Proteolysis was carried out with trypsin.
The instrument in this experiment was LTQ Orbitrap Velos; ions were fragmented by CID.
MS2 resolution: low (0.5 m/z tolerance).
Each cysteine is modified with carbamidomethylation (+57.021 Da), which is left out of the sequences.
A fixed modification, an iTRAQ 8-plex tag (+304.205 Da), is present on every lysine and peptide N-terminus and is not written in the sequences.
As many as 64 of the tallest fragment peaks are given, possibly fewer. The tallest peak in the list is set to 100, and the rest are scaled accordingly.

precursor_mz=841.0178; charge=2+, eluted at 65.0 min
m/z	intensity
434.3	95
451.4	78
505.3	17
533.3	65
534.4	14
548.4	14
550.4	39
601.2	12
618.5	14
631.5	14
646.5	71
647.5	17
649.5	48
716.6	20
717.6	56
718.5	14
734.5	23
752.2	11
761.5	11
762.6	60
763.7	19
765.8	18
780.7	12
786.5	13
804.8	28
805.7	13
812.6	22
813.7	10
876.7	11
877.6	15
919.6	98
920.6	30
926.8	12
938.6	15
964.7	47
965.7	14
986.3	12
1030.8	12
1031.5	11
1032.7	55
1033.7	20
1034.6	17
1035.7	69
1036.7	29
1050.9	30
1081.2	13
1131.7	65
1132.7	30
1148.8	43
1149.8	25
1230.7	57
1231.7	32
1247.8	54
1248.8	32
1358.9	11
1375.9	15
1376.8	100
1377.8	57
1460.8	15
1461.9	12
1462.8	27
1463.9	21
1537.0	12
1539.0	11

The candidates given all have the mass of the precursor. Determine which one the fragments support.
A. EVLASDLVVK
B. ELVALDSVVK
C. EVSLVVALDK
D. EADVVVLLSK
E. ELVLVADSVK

Pick A, EVLASDLVVK.

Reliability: 99%
Peak identities: 451.4 y(1); 550.4 y(2); 649.5 y(3); 762.6 y(4); 877.6 y(5); 964.7 y(6); 1035.7 y(7); 1148.8 y(8); 1247.8 y(9); 434.3 b(1); 533.3 b(2); 646.5 b(3); 717.6 b(4); 919.6 b(6); 1032.7 b(7); 1131.7 b(8); 1230.7 b(9); 631.5 y(3)-H2O; 786.5 b(5)-H2O; 505.3 a(2); 618.5 a(3); 534.4 b(2) iso1; 647.5 b(3) iso1; 718.5 b(4) iso1; 763.7 y(4) iso1; 920.6 b(6) iso1; 965.7 y(6) iso1; 1033.7 b(7) iso1; 1036.7 y(7) iso1; 1132.7 b(8) iso1; 1149.8 y(8) iso1; 1231.7 b(9) iso1; 1248.8 y(9) iso1